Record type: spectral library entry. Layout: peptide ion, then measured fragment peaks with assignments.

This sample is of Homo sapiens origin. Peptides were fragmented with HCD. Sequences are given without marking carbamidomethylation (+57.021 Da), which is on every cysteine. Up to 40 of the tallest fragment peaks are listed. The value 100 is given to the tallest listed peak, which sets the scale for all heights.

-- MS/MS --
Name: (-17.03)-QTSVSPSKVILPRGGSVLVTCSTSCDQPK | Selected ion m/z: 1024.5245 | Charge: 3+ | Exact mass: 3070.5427
1337.682:23
1293.678:35 <y24++>
1183.471:29 <y10>
1137.592:18 <y21++>
1088.048:22 <y20++>
1082.416:14 <y9>
1031.508:18 <y19++>
974.966:23 <y18++>
922.390:15 <y8>
897.460:15 <b9>
896.012:18
895.500:12 <b18++>
734.310:14 <y6>
647.279:13 <y5>
486.219:42 <b5>
468.207:21 <b5-H2O>
399.187:22 <b4>
381.176:24 <b4-H2O>
371.191:44 <a4>
355.196:40 <y3-NH3>
354.215:25 <y3-H2O>
353.181:27
313.187:47 <int. PSK>
245.136:14
244.165:100 <y2>
244.129:22 <y4++>
226.154:27 <y2-H2O>
226.118:17 <int. QP>
216.134:12 <int. SK>
204.086:25
187.108:14 <int. SV>
185.092:24 <a2>
159.113:18 <int. SV-CO>
157.097:12
147.113:25 <y1>
138.055:31
136.076:12
129.102:64 <y1-H2O>
126.055:13
110.071:12
How sure: very high, 99%

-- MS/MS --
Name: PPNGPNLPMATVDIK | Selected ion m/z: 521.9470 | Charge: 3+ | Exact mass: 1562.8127
874.474:48 <y8>
839.385:30
777.417:36 <y7>
690.359:85 <b7>
685.294:9
683.293:49
673.333:16 <b7-NH3>
662.366:49 <a7>
646.380:48 <y6>
615.283:27 <int. PMATVD>
577.275:100 <b6>
575.345:15 <y5>
560.249:29 <b6-NH3>
474.294:10 <y4>
437.740:32 <y8++>
417.036:31
387.189:12 <int. ATVD>
375.224:8 <y3>
366.178:16 <b4>
361.027:14
350.984:18
346.975:14
331.144:12
316.151:9 <int. TVD>
301.060:74
300.137:8 <int. PMA>
299.062:62
260.198:49 <y2>
260.071:11
242.060:9
229.102:14 <int. PM>
203.049:13
201.106:18 <int. PM-CO>
175.054:17
167.056:17
153.103:13
149.045:15
147.113:25 <y1>
134.994:11
129.103:23 <y1-H2O>
How sure: very high, 99%

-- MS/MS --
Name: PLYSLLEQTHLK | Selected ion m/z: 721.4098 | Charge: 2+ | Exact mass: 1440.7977
1344.750:8 <y11>
1267.679:22
1231.671:56 <y10>
1170.627:11
1085.569:9
1068.607:48 <y9>
981.574:23 <y8>
960.490:10
956.510:13
929.507:18
868.492:41 <y7>
755.405:25 <y6>
634.344:50
626.364:13 <y5>
616.339:13 <y10++>
609.312:7
574.328:7 <b5>
556.317:9 <b5-H2O>
498.308:13 <y4>
473.160:9
461.240:15 <b4>
443.230:12 <b4-H2O>
397.257:15 <y3>
393.249:7
374.207:18 <b3>
346.176:8
312.179:34
270.145:9
260.198:7 <y2>
251.151:9 <int. HL>
229.094:8
211.145:84 <b2>
201.124:9 <int. SL>
183.150:100 <a2>
175.120:11
147.113:9 <y1>
136.076:18 <imm. Y>
129.103:11 <y1-H2O>
120.081:18
110.072:11 <imm. H>
How sure: very high, 99%

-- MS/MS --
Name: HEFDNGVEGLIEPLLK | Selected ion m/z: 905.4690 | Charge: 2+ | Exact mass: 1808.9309
1672.873:11 <y15>
1550.758:11 <b14>
1543.833:40 <y14>
1397.754:9
1396.768:13 <y13>
1340.607:55 <b12>
1281.740:14 <y12>
1211.563:25 <b11>
1167.697:13 <y11>
1098.483:31 <b10>
1070.492:10 <a10>
1011.609:27 <y9>
985.395:17 <b9>
928.374:16 <b8>
896.961:21 <prec-NH3++>
896.463:12 <prec-H2O++>
882.563:24 <y8>
799.333:20 <b7>
771.339:8 <a7>
712.459:12 <y6>
643.243:9 <b5>
606.286:8 <b11++>
599.376:18 <y5>
581.363:15 <y5-H2O>
549.745:8 <b10++>
529.202:21 <b4>
470.332:100 <y4>
414.176:10 <b3>
396.164:18 <b3-H2O>
324.227:11 <int. PLL>
267.108:77 <b2>
260.196:28 <y2>
249.098:18 <b2-H2O>
239.113:24 <a2>
211.144:20 <int. PL>
183.149:12 <int. PL-CO>
147.112:13 <y1>
130.086:8 <y1-NH3>
129.102:12 <y1-H2O>
110.071:36 <imm. H>
How sure: very high, 99%

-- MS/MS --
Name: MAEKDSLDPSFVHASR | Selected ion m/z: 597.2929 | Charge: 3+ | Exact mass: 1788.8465
924.380:20
900.473:94 <y8>
891.406:9
803.420:48 <y7>
768.438:24
719.356:20
716.388:41 <y6>
588.351:29
582.343:16
569.320:68 <y5>
564.329:9
489.281:75
470.251:98 <y4>
450.738:38 <y8++>
390.213:42
346.180:10
340.188:9
333.192:37 <y3>
332.164:10 <int. PSF>
314.151:18 <int. PSF-H2O>
292.143:16
262.152:11 <y2>
249.161:39
240.136:10
237.136:10 <int. VH>
237.072:9
235.629:24 <y4++>
227.104:32
209.105:20 <int. HA>
208.978:18
199.182:22
199.109:18
185.093:19 <int. PS>
175.120:47 <y1>
167.083:8 <int. PS-H2O>
136.077:100
129.103:39
120.082:89 <imm. F>
119.050:9
110.073:32 <imm. H>
How sure: very high, 99%

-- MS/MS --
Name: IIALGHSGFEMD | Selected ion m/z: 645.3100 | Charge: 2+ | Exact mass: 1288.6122
1176.530:7 <y11>
1063.448:57 <y10>
1045.436:12 <y10-H2O>
1025.538:46 <b10>
1007.530:4 <b10-H2O>
997.548:5 <a10>
992.409:12 <y9>
930.410:15
912.453:12
896.496:10 <b9>
879.327:17 <y8>
868.500:4 <a9>
860.392:7
822.305:7 <y7>
799.370:36
783.411:4
781.358:6
771.374:6
749.428:4 <b8>
746.289:5
728.334:8
692.407:5 <b7>
670.328:12
642.334:5
615.250:10
605.376:6 <b6>
577.381:4 <a6>
558.229:5
523.261:5
486.208:4
466.240:10
379.207:11 <int. ALGH>
351.213:7
298.211:17 <b3>
282.119:4 <int. GHS>
265.084:19 <y2>
227.175:43 <b2>
199.180:100 <a2>
134.044:9 <y1>
110.071:6 <imm. H>
How sure: very high, 99%